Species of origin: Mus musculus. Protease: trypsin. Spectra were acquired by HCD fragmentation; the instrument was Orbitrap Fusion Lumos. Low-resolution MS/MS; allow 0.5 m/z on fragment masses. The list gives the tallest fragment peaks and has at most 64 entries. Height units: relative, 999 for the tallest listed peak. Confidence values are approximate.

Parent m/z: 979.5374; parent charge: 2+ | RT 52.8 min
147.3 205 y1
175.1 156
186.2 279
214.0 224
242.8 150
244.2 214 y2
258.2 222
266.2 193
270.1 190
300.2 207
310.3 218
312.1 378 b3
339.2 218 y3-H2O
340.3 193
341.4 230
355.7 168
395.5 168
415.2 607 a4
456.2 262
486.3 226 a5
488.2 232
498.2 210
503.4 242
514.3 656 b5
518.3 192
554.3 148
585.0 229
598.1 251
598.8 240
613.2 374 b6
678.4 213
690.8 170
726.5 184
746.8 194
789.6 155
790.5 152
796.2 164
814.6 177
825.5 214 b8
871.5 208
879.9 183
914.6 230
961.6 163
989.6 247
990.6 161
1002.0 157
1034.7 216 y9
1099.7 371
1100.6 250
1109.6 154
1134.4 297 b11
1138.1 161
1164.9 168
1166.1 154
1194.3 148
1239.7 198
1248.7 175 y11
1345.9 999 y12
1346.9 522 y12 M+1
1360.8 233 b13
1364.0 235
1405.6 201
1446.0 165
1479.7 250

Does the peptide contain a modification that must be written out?
None.

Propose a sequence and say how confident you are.
1) VPDMAVPDVPLPELQLPK (99%)

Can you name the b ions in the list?
b3, b5, b6, b8, b11 and b13.